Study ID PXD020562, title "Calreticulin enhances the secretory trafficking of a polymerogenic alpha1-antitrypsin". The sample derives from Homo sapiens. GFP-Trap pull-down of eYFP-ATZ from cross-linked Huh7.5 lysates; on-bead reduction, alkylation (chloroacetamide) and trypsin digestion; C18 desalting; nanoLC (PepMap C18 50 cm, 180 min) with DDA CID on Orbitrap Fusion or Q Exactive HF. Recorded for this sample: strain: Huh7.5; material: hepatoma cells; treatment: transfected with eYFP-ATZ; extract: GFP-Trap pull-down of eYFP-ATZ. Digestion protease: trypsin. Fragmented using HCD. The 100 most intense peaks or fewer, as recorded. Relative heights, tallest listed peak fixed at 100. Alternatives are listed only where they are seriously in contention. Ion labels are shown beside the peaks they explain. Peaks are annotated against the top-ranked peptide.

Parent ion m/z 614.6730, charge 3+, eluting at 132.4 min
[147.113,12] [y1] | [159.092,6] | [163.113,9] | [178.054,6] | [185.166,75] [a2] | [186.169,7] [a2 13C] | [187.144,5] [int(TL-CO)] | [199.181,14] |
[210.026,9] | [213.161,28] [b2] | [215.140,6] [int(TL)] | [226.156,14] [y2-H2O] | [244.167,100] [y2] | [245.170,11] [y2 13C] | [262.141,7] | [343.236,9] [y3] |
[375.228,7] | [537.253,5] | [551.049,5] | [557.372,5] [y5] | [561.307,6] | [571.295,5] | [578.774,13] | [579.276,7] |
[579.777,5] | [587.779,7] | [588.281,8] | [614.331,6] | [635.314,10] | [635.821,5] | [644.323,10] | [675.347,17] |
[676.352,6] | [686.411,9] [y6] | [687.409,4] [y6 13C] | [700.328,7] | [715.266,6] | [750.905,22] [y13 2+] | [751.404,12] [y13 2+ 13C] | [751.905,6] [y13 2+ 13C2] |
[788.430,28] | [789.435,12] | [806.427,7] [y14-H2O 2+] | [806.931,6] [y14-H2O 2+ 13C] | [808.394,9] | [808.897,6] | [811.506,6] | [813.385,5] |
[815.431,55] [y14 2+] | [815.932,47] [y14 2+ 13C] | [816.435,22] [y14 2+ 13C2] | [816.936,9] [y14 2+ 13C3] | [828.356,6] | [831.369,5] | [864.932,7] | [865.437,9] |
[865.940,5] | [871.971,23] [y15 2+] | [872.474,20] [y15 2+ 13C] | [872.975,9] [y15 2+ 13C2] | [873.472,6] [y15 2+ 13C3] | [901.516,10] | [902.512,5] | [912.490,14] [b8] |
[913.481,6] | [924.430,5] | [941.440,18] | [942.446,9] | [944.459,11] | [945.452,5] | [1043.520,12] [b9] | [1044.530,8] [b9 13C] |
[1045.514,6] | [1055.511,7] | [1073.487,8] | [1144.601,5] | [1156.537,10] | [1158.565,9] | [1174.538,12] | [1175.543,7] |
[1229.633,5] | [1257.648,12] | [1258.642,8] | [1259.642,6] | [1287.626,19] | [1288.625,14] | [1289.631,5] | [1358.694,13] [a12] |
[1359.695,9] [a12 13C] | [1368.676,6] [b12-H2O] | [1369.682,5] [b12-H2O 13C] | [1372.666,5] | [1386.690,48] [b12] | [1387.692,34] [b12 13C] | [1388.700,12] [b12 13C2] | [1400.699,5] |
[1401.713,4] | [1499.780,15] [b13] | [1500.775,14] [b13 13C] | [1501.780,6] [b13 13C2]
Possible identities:
  VLEGLREDMLETLVPK: 99%
PTMs: none
Chemical formula: C81H140N20O26S
Mass error: +0.2 ppm
Explained intensity: 59%
Bond coverage: 11 of 15
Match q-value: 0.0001
Source protein: G-patch domain and KOW motifs-containing protein (GPKOW, Q92917)
Protein's organism: Homo sapiens